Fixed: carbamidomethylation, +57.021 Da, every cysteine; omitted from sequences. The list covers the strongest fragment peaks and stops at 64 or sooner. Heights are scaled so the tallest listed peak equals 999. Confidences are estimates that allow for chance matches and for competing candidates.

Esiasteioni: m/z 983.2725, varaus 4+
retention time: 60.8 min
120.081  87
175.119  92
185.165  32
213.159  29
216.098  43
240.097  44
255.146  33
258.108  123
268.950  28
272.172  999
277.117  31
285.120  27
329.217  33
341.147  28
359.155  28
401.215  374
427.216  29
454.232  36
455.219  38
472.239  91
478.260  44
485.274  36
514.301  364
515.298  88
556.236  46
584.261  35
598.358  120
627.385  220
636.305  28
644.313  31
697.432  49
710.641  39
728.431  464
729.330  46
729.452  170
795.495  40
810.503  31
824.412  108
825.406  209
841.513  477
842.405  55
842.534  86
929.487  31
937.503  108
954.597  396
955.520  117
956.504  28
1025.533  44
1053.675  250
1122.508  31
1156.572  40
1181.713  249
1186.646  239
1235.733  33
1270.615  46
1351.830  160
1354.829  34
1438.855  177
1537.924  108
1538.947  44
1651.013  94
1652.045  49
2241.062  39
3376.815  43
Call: QETIEQLLSNMFEGEQSQSVIVSGIQVLLTLLEPR with an M+1 precursor (prob. 90%)
Chemical formula: C172H286N44O58S; Explained intensity: 79%; Cleavages seen: 20 of 34; Taxon: Homo sapiens; Stretches of unproven order: Q1-E2, E5-Q6, S9-N10, M11-V20, G24-I25
Explained peaks:
120.081  87 = immonium F
175.119  92 = y1
185.165  32 = internal-VI-28
213.159  29 = internal-VI
216.098  43 = internal-QS
240.097  44 = b2-18
255.146  33 = y2-17
258.108  123 = b2
268.950  28 = none
272.172  999 = y2
277.117  31 = internal-FE
285.120  27 = none
329.217  33 = none
341.147  28 = b3-18
359.155  28 = b3
401.215  374 = y3
427.216  29 = none
454.232  36 = b4-18
455.219  38 = b4-17
472.239  91 = b4
478.260  44 = none
485.274  36 = none
514.301  364 = y4
515.298  88 = none
556.236  46 = none
584.261  35 = b5-17
598.358  120 = none
627.385  220 = y5
636.305  28 = none
644.313  31 = none
697.432  49 = none
710.641  39 = none
728.431  464 = y6
729.330  46 = b6
729.452  170 = none
795.495  40 = none
810.503  31 = none
824.412  108 = b7-18
825.406  209 = b7-17
841.513  477 = y7
842.405  55 = none
842.534  86 = none
929.487  31 = none
937.503  108 = b8-18
954.597  396 = y8
955.520  117 = b8
956.504  28 = none
1025.533  44 = b9-17
1053.675  250 = y9
1122.508  31 = none
1156.572  40 = b10
1181.713  249 = y10
1186.646  239 = none
1235.733  33 = none
1270.615  46 = b11-17
1351.830  160 = y12
1354.829  34 = none
1438.855  177 = y13
1537.924  108 = y14
1538.947  44 = none
1651.013  94 = y15
1652.045  49 = none
2241.062  39 = none
3376.815  43 = none

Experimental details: Source species: Homo sapiens. The proteins had been digested by trypsin. The peptide ions were fragmented by HCD.